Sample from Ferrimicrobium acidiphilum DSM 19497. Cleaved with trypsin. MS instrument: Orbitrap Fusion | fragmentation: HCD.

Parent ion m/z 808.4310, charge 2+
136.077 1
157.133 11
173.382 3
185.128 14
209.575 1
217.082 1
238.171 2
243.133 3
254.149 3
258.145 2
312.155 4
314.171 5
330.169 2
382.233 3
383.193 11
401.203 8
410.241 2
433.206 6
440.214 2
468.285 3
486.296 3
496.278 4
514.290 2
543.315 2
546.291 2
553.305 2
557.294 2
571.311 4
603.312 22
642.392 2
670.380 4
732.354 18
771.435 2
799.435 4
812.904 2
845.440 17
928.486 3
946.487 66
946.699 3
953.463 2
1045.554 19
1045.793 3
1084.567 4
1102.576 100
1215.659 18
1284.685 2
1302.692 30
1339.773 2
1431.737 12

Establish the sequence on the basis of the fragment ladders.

Given a precursor m/z of 808.4310 and a charge of 2+, the neutral mass equals 1614.847 Da.

y series | from C-terminus | start H2O + H+ (19.018):
y? 433.206: +414.188 = an unassigned stretch
y? 546.291: +113.085 = L/I
y? 603.312: +57.021 = G
y? 732.354: +129.042 = E
y? 845.440: +113.086 = L/I
y? 946.487: +101.047 = T
y? 1045.554: +99.067 = V
y? 1102.576: +57.022 = G
y? 1215.659: +113.083 = L/I
y? 1302.692: +87.033 = S
y? 1431.737: +129.045 = E
Between the last y ion and the whole peptide (MH+): 184.12 = a gap (could be A + L/I, in either order)

From a start of one proton (1.007), the b ions read from the N-terminal end:
b2 185.128: +184.121 = a gap (could be A + L/I, in either order)
b3 314.171: +129.043 = E
b4 401.203: +87.032 = S
b5 514.290: +113.087 = L/I
b6 571.311: +57.021 = G
b7 670.380: +99.069 = V
b? 1339.773: +669.393 = an unassigned stretch
Going from the last b ion to the whole peptide (MH+ minus water): 258.07 = a mass that would fit E + E

From b 1339.773, y 433.206 and the neutral mass: 156.12 = R

Together the steps give [184.121]ESLGVTLEGLR[258.07], with each open stretch written as its mass. Mass does not tell L from I, so L stands for either.

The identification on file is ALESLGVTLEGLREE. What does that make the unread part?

AL accounts for the 184.121 gap (calc. 184.121).
EE accounts for the 258.07 gap (calc. 258.085).
Peptide mass: 1614.846 Da (calculated).

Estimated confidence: very strong
Fragment ions: y3+ at 433.206, y4+ at 546.291, y5+ at 603.312, y6+ at 732.354, y7+ at 845.440, y8+ at 946.487, y9+ at 1045.554, y10+ at 1102.576, y11+ at 1215.659, y12+ at 1302.692, y13+ at 1431.737, b2+ at 185.128, b3+ at 314.171, b4+ at 401.203, b5+ at 514.290, b6+ at 571.311, b7+ at 670.380, b13+ at 1339.773, y10-H2O+ at 1084.567, y12-H2O+ at 1284.685, b4-H2O+ at 383.193, b5-H2O+ at 496.278, b6-H2O+ at 553.305, a2+ at 157.133, a5+ at 486.296, a6+ at 543.315, prec-H2O++ at 799.435, int ES at 217.082, int LE at 243.133, int SLG at 258.145, int LES-H2O at 312.155, int LES at 330.169